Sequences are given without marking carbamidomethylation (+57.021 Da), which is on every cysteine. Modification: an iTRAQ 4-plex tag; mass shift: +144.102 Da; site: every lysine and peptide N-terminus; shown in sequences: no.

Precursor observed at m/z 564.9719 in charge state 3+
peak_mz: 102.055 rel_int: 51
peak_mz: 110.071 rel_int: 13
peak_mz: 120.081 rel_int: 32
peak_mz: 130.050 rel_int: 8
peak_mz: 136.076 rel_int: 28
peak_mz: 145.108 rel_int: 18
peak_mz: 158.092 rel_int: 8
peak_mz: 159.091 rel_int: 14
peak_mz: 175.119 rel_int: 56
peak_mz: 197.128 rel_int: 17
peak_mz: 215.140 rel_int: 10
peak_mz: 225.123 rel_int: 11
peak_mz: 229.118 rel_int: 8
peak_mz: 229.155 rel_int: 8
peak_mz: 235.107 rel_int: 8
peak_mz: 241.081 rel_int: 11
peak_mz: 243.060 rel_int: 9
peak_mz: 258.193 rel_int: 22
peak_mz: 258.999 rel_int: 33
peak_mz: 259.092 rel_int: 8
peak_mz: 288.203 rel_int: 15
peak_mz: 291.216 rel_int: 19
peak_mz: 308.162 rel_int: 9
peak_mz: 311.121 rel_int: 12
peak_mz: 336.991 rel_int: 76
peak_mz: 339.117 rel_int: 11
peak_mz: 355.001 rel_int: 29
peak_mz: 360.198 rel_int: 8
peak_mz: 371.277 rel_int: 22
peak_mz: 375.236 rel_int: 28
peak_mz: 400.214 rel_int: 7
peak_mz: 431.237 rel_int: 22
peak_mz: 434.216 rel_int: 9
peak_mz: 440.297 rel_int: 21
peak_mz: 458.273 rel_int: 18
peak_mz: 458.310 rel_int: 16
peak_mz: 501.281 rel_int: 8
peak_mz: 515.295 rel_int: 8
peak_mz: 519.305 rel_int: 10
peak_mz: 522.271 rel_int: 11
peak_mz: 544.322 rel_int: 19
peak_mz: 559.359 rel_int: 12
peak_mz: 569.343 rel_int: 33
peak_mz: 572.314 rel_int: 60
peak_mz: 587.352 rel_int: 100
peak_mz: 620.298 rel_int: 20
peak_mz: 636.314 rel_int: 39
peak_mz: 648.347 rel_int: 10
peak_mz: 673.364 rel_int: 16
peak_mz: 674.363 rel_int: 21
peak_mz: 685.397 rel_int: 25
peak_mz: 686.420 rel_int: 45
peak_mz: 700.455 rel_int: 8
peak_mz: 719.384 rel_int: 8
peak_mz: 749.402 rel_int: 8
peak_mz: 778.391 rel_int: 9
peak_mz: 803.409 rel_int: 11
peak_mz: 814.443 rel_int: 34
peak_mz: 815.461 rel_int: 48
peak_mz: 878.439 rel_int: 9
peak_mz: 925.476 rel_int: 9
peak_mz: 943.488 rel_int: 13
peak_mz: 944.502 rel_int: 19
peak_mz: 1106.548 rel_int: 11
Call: LLSEVEELNM[Oxidation]SLR
Estimated confidence: 99%
Formula: C69[13C]3H125N18[15N]O25S
Theoretical neutral mass: 1691.8886 Da
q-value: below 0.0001
Protein match: Tektin-4 (Tekt4, Q149S1)
Protein positions: 377-389
Precursor neutral mass: 1691.894 Da
Explained peaks:
* 175.119 = y1
* 288.203 = y2
* 375.236 = y3
* 522.271 = y4
* 636.314 = y5
* 749.402 = y6
* 878.439 = y7
* 1106.548 = y9
* 258.193 = b1
* 371.277 = b2
* 458.310 = b3
* 587.352 = b4
* 686.420 = b5
* 815.461 = b6
* 944.502 = b7
* 158.092 = y1-NH3
* 458.273 = y4-CH4SO
* 572.314 = y5-CH4SO
* 685.397 = y6-CH4SO
* 814.443 = y7-CH4SO
* 943.488 = y8-CH4SO
* 440.297 = b3-H2O
* 569.343 = b4-H2O
* 559.359 = a4
* 102.055 = imm. E
* 145.108 = tag ion

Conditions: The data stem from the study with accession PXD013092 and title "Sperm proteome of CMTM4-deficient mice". The biological source of the sample is Mus musculus. Sample details: material: sperm; itraq mix: Cmtm4 knockout and wild type. Peptides were generated by digestion with trypsin. Data were collected on Q Exactive.